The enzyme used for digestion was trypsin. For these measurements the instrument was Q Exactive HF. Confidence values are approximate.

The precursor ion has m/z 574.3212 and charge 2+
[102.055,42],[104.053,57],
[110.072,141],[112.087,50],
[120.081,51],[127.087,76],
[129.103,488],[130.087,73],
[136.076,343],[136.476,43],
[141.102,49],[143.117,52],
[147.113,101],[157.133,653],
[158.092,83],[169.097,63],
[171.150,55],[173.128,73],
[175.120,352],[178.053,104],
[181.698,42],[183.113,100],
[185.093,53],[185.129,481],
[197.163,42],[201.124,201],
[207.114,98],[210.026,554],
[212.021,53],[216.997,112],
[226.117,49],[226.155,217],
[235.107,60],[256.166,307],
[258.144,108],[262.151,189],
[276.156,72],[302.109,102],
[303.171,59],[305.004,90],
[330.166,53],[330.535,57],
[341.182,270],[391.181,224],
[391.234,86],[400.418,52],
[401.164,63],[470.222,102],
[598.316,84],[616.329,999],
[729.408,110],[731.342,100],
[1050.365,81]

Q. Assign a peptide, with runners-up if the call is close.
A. ALAYIPKDEK, 0.99

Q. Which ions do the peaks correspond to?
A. 102.055: immonium E, 129.103: y1-H2O, 130.087: y1-NH3, 136.076: immonium Y, 147.113: y1, 157.133: a2, 185.129: b2, 207.114: int(AY-CO), 226.155: int(PK), 235.107: int(AY), 256.166: b3, 258.144: y2-H2O, 276.156: y2, 341.182: int(PKD), 391.181: y3, 470.222: int(PKDE), 598.316: y5-H2O, 616.329: y5, 729.408: y6

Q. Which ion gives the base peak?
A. The peak at m/z 616.329 is the ion y5, which here means the last 5 residues (PKDEK), charge 1+.